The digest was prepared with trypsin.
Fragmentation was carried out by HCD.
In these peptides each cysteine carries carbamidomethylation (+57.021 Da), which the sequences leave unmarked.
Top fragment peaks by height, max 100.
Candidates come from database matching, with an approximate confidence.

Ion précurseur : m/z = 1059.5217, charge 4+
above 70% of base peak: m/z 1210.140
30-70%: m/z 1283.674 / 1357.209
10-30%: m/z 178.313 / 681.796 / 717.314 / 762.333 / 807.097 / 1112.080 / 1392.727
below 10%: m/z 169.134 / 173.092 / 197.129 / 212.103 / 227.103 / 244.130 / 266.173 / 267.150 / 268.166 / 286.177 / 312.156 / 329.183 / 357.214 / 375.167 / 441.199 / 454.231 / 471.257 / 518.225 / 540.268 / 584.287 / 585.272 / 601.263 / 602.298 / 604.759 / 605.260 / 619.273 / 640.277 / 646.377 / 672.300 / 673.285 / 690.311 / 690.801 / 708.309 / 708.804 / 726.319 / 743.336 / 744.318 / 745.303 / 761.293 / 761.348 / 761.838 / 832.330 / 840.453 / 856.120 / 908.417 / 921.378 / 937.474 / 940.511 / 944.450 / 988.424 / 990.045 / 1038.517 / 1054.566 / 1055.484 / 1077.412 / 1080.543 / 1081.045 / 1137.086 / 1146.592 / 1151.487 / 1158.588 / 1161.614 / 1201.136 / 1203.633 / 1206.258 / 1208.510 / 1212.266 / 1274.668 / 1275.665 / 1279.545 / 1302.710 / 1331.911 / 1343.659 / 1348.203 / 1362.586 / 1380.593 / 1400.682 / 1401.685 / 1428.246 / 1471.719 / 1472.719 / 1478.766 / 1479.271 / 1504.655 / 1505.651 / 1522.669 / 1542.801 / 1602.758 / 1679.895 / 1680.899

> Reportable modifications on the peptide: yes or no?
Negative.

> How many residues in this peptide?
Number of residues: 38.

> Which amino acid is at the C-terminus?
That is lysine (K).

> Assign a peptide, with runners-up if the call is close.
ATIANMCPEYGATAAFFPVDEVSITYLVQTGRDEEKLK
Posterior probability: 99%
Also possible: none

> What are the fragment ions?
1210.140 [y21++], 1283.674 [y22++], 1357.209 [y23++], 1392.727 [y24++], 807.097 [y21+++], 762.333 [b7], 1112.080 [y19++], 856.120 [y22+++], 1428.246 [y25++], 602.298 [b6], 1161.614 [y20++], 940.511 [y16++], 1054.566 [y18++], 268.166 [b3-H2O], 1479.271 [y26++ M+1], 988.424 [b9], 745.303 [b7-NH3], 1151.487 [b10], 744.318 [b7-H2O], 1522.669 [b15], 585.272 [b6-NH3], 1201.136 [y21-H2O++], 990.045 [y17++], 357.214 [b4], 1208.510 [b11], 1279.545 [b12], 441.199 [internal PVDE], 1203.633 [y10], 584.287 [b6-H2O], 471.257 [b5], 286.177 [b3], 454.231 [b5-NH3], 518.225 [internal PEYGA], 1302.710 [y11], 169.134 [internal PV-CO], 1158.588 [y31+++], 1274.668 [y22-H2O++], 1478.766 [y26++], 244.130 [internal ATA], 173.092 [b2], 619.273 [internal PEYGAT], 1680.899 [y14 M+1], 1542.801 [y28++], 1505.651 [b15-NH3], 540.268 [internal PVDEV], 1348.203 [y23-H2O++], 646.377 [y5], 227.103 [internal PE], 1679.895 [y14], 1362.586 [b13-H2O], 329.183 [internal VQT], 1504.655 [b15-H2O], 840.453 [y14++], 1380.593 [b13], 312.156 [internal PVD], 197.129 [internal PV]

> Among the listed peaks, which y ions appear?
y5, y10, y11, y14, y16, y17, y18, y19, y20, y21, y22, y23, y24, y25, y26, y28 and y31.

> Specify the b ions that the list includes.
b2, b3, b4, b5, b6, b7, b9, b10, b11, b12, b13 and b15.

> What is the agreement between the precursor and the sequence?
The theoretical value, m/z 1059.5223, yields a relative error of -0.6 ppm.

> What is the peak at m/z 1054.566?
You are looking at y18++ at m/z 1054.566, which corresponds to the last 18 residues (EVSITYLVQTGRDEEKLK), charge 2+.